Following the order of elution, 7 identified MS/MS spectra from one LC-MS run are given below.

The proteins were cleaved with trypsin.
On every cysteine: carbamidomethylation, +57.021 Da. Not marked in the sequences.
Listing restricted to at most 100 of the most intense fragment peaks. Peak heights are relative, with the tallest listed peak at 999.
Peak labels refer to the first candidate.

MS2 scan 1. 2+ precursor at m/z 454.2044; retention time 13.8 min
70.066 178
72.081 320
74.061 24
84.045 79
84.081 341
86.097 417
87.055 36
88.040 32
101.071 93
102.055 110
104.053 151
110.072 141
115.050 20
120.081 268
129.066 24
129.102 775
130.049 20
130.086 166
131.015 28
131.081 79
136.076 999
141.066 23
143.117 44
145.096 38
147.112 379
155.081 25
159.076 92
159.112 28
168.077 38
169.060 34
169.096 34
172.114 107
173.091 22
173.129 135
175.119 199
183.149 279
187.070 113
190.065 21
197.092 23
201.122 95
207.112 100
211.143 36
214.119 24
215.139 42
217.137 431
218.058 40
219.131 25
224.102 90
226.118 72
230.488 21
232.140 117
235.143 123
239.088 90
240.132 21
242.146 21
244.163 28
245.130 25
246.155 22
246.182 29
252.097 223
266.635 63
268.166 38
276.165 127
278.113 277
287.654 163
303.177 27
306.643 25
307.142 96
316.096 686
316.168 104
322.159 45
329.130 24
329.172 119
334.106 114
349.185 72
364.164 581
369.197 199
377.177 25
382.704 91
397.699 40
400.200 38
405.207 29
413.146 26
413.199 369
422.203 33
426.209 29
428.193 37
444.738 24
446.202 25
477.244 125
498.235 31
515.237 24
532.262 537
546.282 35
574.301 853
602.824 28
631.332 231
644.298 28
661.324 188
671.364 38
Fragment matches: {"70.066": "Imm-P", "84.045": "Imm-E-H2O", "84.081": "Imm-K-NH3", "86.097": "Imm-L/I", "102.055": "a1", "104.053": "Imm-M", "129.102": "y1-H2O", "130.086": "y1-NH3", "147.112": "y1", "159.076": "a2", "169.060": "b2-H2O", "187.070": "b2", "268.166": "PIG internal", "287.654": "y5²⁺", "307.142": "y2", "316.096": "b3-H2O", "334.106": "b3", "364.164": "y3", "413.146": "b4-H2O", "422.203": "p-CH4SO²⁺", "428.193": "PIGC internal", "477.244": "y4", "574.301": "y5"}
ID: EGM[+15.9949]PIGCK [near certain]

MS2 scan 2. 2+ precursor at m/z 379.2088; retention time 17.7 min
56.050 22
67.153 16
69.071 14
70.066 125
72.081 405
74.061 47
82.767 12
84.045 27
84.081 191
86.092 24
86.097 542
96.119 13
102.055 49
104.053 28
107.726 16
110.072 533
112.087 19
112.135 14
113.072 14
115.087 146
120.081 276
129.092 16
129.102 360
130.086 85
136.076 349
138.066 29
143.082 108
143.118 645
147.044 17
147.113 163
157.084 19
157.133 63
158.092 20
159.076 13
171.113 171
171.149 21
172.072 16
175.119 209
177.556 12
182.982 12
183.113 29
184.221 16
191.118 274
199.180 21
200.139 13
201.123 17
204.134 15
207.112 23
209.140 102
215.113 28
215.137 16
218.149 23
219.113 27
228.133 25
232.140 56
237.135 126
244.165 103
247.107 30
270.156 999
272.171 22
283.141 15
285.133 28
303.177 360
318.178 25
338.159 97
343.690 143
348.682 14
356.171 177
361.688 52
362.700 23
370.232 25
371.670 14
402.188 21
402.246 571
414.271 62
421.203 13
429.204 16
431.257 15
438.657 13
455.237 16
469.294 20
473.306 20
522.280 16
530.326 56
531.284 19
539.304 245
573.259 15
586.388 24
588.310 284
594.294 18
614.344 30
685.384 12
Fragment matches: {"72.081": "Imm-V", "110.072": "Imm-H", "112.087": "Imm-R-NH3", "120.081": "Imm-F", "143.118": "VA-CO internal", "158.092": "y1-NH3", "171.113": "VA internal", "175.119": "y1", "191.118": "a2", "209.140": "HV-CO internal", "215.113": "y2-NH3", "219.113": "b2", "228.133": "VAG internal", "232.140": "y2", "237.135": "HV internal", "270.156": "y5²⁺", "285.133": "FH internal", "303.177": "y3", "338.159": "b3-H2O", "343.690": "y6²⁺", "356.171": "b3", "402.246": "y4", "455.237": "b4", "522.280": "y5-NH3", "539.304": "y5"}
ID: AFHVAGR [near certain]

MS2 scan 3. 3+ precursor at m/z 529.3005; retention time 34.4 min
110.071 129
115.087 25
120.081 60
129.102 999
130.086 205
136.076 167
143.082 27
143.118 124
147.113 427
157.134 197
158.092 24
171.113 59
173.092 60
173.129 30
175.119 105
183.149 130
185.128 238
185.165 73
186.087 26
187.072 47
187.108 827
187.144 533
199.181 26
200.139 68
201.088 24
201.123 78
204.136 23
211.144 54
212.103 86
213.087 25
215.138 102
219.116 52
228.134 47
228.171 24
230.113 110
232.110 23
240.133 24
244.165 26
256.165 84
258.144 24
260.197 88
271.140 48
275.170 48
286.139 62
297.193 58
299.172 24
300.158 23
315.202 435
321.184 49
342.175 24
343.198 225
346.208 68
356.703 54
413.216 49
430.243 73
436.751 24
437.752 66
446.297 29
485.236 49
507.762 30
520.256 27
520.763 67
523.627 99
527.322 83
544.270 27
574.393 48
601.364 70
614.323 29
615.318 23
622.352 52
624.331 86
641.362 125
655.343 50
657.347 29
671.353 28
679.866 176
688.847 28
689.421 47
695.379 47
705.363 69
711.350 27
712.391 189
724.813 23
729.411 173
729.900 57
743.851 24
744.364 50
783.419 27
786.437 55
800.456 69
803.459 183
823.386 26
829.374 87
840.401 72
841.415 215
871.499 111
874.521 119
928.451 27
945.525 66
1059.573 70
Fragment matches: {"129.102": "y1-H2O", "130.086": "y1-NH3", "147.113": "y1", "211.144": "b2-NH3", "215.138": "y4-NH3²⁺", "228.171": "b2", "260.197": "y2", "286.139": "VDA internal", "299.172": "ALN internal", "300.158": "DAL internal", "315.202": "a3", "321.184": "b6²⁺", "343.198": "b3", "356.703": "b7²⁺", "437.752": "y8²⁺", "446.297": "y4", "523.627": "p-NH3³⁺", "527.322": "b5", "574.393": "y5", "614.323": "b12²⁺", "622.352": "y12²⁺", "624.331": "b6-NH3", "641.362": "b6", "655.343": "b13-NH3²⁺", "671.353": "y13-NH3²⁺", "679.866": "y13²⁺", "689.421": "y6", "695.379": "b7-NH3", "712.391": "b7", "729.411": "y14²⁺", "786.437": "y7-NH3", "803.459": "y7", "945.525": "y9", "1059.573": "y10"}
ID: KVDALNAANDKSVIK [near certain]

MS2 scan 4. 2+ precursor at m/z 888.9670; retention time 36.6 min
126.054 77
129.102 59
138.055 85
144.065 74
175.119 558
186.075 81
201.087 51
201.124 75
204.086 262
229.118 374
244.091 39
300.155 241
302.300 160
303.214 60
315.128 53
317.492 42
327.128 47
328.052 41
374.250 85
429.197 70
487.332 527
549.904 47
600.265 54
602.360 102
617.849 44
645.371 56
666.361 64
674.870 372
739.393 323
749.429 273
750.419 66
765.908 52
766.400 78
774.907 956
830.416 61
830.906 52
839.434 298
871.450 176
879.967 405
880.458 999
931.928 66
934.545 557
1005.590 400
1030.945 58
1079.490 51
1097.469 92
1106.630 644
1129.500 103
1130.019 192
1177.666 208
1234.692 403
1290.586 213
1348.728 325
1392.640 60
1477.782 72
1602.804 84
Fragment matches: {"175.119": "y1", "201.087": "EA internal", "201.124": "a2", "229.118": "b2", "244.091": "EN internal", "300.155": "b3", "303.214": "y2", "315.128": "AEN internal", "374.250": "y3", "429.197": "b4", "487.332": "y4", "600.265": "b6", "602.360": "y5", "617.849": "y12²⁺", "666.361": "y13-NH3²⁺", "674.870": "y13²⁺", "739.393": "y14²⁺", "749.429": "y6", "765.908": "y15-H2O²⁺", "766.400": "y15-NH3²⁺", "774.907": "y15²⁺", "830.416": "y16-H2O²⁺", "839.434": "y16²⁺", "879.967": "p-H2O²⁺", "880.458": "p-NH3²⁺", "934.545": "y8", "1005.590": "y9", "1106.630": "y10", "1177.666": "y11", "1234.692": "y12", "1290.586": "b13", "1348.728": "y13", "1477.782": "y14", "1602.804": "b16"}
ID: VEAENGATAGKFDLAKR [near certain]

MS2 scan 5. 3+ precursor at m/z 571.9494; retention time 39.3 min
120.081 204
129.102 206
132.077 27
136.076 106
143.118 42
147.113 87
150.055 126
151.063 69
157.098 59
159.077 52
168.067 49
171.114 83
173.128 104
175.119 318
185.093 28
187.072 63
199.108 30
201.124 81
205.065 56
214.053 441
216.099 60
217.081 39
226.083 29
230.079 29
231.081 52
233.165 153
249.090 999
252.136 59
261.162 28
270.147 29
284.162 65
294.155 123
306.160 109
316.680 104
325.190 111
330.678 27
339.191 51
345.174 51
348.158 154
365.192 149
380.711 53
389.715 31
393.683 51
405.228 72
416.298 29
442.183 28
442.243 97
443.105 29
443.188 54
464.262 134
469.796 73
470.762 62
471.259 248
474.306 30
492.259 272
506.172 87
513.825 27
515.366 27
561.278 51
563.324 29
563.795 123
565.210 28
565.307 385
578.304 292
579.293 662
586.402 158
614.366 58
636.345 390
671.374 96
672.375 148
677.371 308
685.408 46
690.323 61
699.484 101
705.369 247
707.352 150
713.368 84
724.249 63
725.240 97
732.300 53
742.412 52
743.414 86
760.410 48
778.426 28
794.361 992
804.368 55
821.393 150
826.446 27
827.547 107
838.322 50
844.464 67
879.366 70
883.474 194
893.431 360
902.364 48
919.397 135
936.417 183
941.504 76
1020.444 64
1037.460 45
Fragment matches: {"129.102": "a2", "157.098": "b2", "175.119": "y1", "294.155": "b3", "306.160": "y2", "330.678": "b7-NH3²⁺", "339.191": "b7²⁺", "345.174": "y6-H2O²⁺", "365.192": "b4", "380.711": "b8-H2O²⁺", "389.715": "b8²⁺", "405.228": "y3", "464.262": "b5", "492.259": "y4", "561.278": "b6-NH3", "578.304": "b6", "579.293": "y5", "677.371": "b7", "690.323": "y6-NH3", "707.352": "y6", "760.410": "b8-H2O", "778.426": "b8", "804.368": "y7-NH3", "821.393": "y7", "919.397": "y8-NH3", "936.417": "y8", "1020.444": "y9-NH3", "1037.460": "y9"}
ID: GVHAVNVTDNQSSVMR [near certain]

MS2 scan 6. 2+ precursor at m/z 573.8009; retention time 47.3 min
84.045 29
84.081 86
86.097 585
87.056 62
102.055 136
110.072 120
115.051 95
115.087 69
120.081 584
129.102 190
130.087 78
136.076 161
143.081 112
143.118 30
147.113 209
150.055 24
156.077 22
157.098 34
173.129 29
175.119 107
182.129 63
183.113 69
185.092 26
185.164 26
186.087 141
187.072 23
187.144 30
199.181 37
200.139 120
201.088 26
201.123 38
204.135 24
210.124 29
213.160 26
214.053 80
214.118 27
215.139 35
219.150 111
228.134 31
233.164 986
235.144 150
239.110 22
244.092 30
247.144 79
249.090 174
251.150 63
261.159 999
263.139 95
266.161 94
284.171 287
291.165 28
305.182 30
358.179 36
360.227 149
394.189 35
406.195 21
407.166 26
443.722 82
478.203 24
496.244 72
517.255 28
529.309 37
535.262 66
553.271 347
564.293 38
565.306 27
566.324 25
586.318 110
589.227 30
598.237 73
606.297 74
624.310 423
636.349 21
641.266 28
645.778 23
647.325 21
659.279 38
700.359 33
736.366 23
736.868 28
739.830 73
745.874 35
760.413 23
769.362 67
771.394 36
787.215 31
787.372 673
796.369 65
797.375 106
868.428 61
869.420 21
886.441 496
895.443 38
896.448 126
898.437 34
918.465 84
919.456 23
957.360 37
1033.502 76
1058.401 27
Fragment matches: {"84.081": "Imm-K-NH3", "86.097": "Imm-L/I", "110.072": "Imm-H", "120.081": "Imm-F", "129.102": "y1-H2O", "130.087": "y1-NH3", "136.076": "Imm-Y", "147.113": "y1", "219.150": "FV-CO internal", "233.164": "a2", "235.144": "VY-CO internal", "247.144": "FV internal", "261.159": "b2", "263.139": "VY internal", "266.161": "y2-H2O", "284.171": "y2", "360.227": "b3", "394.189": "y7²⁺", "407.166": "GPDH internal", "443.722": "y8²⁺", "496.244": "y4", "517.255": "y9²⁺", "535.262": "y5-H2O", "553.271": "y5", "606.297": "y6-H2O", "624.310": "y6", "769.362": "y7-H2O", "787.372": "y7", "868.428": "y8-H2O", "869.420": "y8-NH3", "886.441": "y8", "1033.502": "y9"}
ID: LFVYAGPDHK [near certain]
Probably mixed in: TM[+15.9949]VCAGGYIR/2 at m/z 572.27, with y1 175.119, b2 249.090, y5 565.306, y6 636.349, y7 796.369, y8 895.443

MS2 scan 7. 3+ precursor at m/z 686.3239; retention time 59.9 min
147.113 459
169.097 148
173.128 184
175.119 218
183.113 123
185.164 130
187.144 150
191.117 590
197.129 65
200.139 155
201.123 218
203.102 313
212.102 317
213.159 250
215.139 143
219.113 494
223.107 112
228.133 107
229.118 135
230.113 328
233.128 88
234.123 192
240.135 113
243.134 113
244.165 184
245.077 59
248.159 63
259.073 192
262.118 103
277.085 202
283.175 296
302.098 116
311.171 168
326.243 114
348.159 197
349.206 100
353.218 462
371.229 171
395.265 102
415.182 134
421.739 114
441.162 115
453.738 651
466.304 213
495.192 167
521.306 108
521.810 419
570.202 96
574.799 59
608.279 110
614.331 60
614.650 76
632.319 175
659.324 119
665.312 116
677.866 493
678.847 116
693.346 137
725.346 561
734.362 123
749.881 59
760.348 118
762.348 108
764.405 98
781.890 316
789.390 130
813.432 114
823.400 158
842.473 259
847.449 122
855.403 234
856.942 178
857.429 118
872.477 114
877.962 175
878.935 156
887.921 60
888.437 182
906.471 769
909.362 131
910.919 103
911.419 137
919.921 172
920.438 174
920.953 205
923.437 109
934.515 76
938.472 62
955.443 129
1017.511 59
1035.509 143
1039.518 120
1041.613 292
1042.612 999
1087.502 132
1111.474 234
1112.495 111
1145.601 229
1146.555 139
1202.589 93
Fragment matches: {"147.113": "y1", "191.117": "a2", "219.113": "b2", "248.159": "y2", "302.098": "GED internal", "348.159": "b3", "349.206": "y3", "415.182": "LGED internal", "421.739": "y8-CH4SO²⁺", "453.738": "y8²⁺", "495.192": "b4", "574.799": "y10²⁺", "608.279": "b5", "632.319": "y11²⁺", "693.346": "y13-CH4SO²⁺", "725.346": "y13²⁺", "781.890": "y14²⁺", "842.473": "y8-CH4SO", "855.403": "y15²⁺", "887.921": "y16-CH4SO²⁺", "906.471": "y8", "909.362": "b8", "910.919": "y16-H2O²⁺", "911.419": "y16-NH3²⁺", "919.921": "y16²⁺", "955.443": "y17²⁺", "1017.511": "y9-H2O", "1035.509": "y9"}
ID: FAEM[+15.9949]LGEDLEPNM[+15.9949]KATTK [near certain]